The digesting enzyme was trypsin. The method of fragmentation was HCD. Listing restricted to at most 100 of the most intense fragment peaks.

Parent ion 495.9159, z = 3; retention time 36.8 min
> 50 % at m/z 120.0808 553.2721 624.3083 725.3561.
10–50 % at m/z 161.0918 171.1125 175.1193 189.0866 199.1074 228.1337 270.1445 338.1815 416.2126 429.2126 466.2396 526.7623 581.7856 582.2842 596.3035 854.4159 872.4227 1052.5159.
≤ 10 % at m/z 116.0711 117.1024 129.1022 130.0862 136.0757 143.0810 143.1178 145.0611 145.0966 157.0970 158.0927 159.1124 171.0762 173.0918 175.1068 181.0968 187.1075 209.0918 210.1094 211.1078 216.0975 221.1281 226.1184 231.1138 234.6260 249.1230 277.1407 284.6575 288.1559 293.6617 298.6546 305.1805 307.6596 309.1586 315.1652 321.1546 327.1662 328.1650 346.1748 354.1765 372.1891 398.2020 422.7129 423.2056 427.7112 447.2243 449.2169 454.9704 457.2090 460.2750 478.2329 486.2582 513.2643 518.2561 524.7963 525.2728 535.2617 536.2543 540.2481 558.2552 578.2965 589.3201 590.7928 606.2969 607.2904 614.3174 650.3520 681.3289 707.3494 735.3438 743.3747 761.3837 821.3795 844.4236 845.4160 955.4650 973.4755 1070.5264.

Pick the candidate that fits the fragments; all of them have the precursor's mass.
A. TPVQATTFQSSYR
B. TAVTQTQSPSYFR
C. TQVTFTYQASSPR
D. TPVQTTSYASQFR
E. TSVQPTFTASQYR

Best fit: E
Matching b and y ions: 3 for A, 2 for B, 1 for C, 2 for D and 16 for E.

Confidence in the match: firm, 99%
Marked peaks:
120.0808	immonium F
136.0757	immonium Y
145.0966	TA-CO internal
158.0927	y1-NH3
159.1124	SV-CO internal
161.0918	a2
171.0762	b2-H2O
171.1125	PT-CO internal
173.0918	TA internal
175.1193	y1
181.0968	PT-H2O internal
187.1075	SV internal
189.0866	b2
199.1074	PT internal
216.0975	SQ internal
221.1281	TF-CO internal
226.1184	QP internal
228.1337	VQ internal
231.1138	TF-H2O internal
249.1230	TF internal
270.1445	b3-H2O
277.1407	y4(2+)
288.1559	b3
315.1652	SVQ internal
321.1546	y2-NH3
327.1662	QPT internal
328.1650	PTF-H2O internal
338.1815	y2
346.1748	PTF internal
354.1765	y6-H2O(2+)
398.2020	b4-H2O
416.2126	b4
427.7112	y7-H2O(2+)
447.2243	PTFT internal
449.2169	y3-NH3
466.2396	y3
478.2329	y8-H2O(2+)
513.2643	b5
518.2561	PTFTA internal
526.7623	y9-H2O(2+)
535.2617	y4-H2O
553.2721	y4
590.7928	y10-H2O(2+)
596.3035	b6-H2O
606.2969	y5-H2O
607.2904	y5-NH3
614.3174	b6
624.3083	y5
707.3494	y6-H2O
725.3561	y6
743.3747	b7-H2O
761.3837	b7
844.4236	b8-H2O
854.4159	y7-H2O
872.4227	y7
955.4650	y8-H2O
973.4755	y8
1052.5159	y9-H2O
1070.5264	y9